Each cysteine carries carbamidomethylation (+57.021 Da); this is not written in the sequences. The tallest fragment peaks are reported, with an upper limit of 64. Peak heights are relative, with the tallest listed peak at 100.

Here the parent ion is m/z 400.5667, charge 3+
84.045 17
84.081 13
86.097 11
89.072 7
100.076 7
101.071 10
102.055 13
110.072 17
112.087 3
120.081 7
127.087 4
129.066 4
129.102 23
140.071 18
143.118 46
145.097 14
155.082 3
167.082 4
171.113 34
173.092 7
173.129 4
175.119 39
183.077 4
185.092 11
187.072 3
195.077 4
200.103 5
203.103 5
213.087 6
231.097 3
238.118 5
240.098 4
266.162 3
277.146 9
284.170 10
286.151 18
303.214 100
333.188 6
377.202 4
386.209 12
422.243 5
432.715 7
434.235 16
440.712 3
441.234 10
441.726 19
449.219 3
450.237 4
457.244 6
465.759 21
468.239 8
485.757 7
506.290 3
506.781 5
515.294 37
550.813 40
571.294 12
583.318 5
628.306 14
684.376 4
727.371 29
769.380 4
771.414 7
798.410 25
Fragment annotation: immonium K-NH3 = 84.081, immonium R-NH3 = 112.087, a_2 = 143.118, int(TA-CO) = 145.097, int(TA-H2O) = 155.082, b_2 = 171.113, int(TA) = 173.092, y_1 = 175.119, int(PD-CO) = 185.092, int(PD) = 213.087, y_2 = 303.214, y_7(2+) = 422.243, y_8-NH3(2+) = 457.244, y_8(2+) = 465.759, y_9-H2O(2+) = 506.290, y_9-NH3(2+) = 506.781, y_4 = 515.294, y_10(2+) = 550.813
Suggested sequence: VAVSTARPDKR
Confidence in the match: firm, 99%
Mods: none
Theoretical neutral mass: 1198.6782 Da
Error: +0.0 ppm
Cleavages seen: 7 of 10
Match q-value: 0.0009
Protein match: Phosphoserine aminotransferase (serC, Q1D2L9)
Residues: 117-127
Measured neutral mass: 1198.678 Da
Residues whose order the peaks leave open: T5-R7, P8-D9

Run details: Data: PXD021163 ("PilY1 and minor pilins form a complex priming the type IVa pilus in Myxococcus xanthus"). This sample is of Myxococcus xanthus DK 1622 origin. Sample details: strain: DK1622 derivative. Digestion protease: trypsin. Which instrument? Q Exactive.